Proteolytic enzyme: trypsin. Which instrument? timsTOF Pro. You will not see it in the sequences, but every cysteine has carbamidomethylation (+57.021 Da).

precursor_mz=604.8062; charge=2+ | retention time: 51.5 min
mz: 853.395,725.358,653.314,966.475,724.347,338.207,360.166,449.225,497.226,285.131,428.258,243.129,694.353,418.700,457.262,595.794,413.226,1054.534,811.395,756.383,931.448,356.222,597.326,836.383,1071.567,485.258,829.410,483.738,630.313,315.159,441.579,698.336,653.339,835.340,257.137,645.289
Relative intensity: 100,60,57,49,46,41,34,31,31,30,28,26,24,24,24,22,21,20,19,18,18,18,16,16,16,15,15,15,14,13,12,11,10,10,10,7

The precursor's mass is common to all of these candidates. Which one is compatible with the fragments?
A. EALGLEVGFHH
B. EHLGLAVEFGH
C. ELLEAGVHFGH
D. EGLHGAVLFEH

Answer: C
Matched b and y ions: 1 for A, 2 for B, 9 for C and 0 for D.

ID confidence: 0.99
Fragment matches: 360.166: y3, 497.226: y4, 653.314: y6, 724.347: y7, 853.395: y8, 966.475: y9, 483.738: y9²⁺, 356.222: b3, 485.258: b4, 338.207: b3-H2O, 457.262: a4, 595.794: precursor-H2O²⁺, 257.137: int HF-CO, 285.131: int HF